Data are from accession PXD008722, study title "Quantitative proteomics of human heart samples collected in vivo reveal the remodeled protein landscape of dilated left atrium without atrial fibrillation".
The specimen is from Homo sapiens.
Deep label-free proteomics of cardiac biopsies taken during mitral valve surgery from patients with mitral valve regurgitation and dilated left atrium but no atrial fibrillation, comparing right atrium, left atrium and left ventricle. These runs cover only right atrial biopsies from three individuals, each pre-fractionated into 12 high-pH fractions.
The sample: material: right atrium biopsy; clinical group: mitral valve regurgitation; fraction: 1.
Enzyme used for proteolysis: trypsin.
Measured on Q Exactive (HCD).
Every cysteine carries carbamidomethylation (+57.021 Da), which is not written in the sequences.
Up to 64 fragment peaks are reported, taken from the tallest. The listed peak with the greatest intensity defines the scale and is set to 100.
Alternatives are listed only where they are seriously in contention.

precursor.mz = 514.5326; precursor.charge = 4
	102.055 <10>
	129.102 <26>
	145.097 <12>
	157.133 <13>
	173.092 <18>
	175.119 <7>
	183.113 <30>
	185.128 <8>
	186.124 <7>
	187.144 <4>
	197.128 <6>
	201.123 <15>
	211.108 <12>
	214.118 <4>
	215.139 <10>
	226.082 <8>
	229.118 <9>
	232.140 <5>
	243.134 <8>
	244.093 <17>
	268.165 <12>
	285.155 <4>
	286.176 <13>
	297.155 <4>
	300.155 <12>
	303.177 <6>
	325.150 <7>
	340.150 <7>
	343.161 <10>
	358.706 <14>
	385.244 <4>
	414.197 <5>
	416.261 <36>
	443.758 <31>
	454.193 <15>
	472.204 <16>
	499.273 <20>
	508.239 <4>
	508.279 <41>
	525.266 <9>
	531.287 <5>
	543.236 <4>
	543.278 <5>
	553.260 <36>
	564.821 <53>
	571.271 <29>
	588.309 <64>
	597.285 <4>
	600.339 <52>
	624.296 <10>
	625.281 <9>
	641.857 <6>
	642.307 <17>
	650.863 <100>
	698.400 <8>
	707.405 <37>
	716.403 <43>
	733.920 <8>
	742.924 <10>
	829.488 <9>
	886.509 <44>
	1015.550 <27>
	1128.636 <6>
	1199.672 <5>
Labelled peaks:
m/z 175.119: y1 +R
m/z 232.140: y2 +G
m/z 303.177: y3 +A
m/z 416.261: y4 +L
m/z 531.287: y5 +D
m/z 588.309: y6 +G
m/z 716.403: y7 +K
m/z 358.706: y7++
m/z 829.488: y8 +L
m/z 886.509: y9 +G
m/z 443.758: y9++
m/z 1015.550: y10 +E
m/z 508.279: y10++
m/z 1128.636: y11 +L
m/z 564.821: y11++
m/z 1199.672: y12 +A
m/z 600.339: y12++
m/z 650.863: y13++ +T
m/z 707.405: y14++ +I
m/z 742.924: y15++ +A
m/z 229.118: b2 +EV
m/z 472.204: b4 +EN
m/z 571.271: b5 +V
m/z 642.307: b6 +A
m/z 698.400: y7-H2O
m/z 499.273: y10-H2O++
m/z 641.857: y13-H2O++
m/z 733.920: y15-H2O++
m/z 211.108: b2-H2O
m/z 340.150: b3-H2O
m/z 454.193: b4-H2O
m/z 553.260: b5-H2O
m/z 624.296: b6-H2O
m/z 625.281: b6-NH3
m/z 102.055: a1
m/z 201.123: a2
m/z 543.278: a5
m/z 145.097: int TA-CO
m/z 157.133: int AI-CO
m/z 173.092: int TA
m/z 185.128: int AI
m/z 186.124: int KG
m/z 187.144: int IT-CO
m/z 197.128: int IT-H2O
m/z 214.118: int NV
m/z 215.139: int IT
m/z 226.082: int EN-H2O
m/z 243.134: int LE
m/z 244.093: int EN
m/z 268.165: int AIT-H2O
m/z 285.155: int NVA
m/z 286.176: int AIT
m/z 300.155: int LEG
m/z 325.150: int VEN-H2O
m/z 343.161: int VEN
m/z 385.244: int VAIT
m/z 414.197: int ENVA
Candidate: EVENVAITALEGLKGDLAGR (very high)
Formula: C88H151N25O31; Theoretical neutral mass: 2054.1008 Da; Precursor mass error: +0.2 ppm; Explained intensity: 93%; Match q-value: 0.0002; Precursor neutral mass: 2054.101 Da; Order not fixed by the main ion series: E1-V2, E3-N4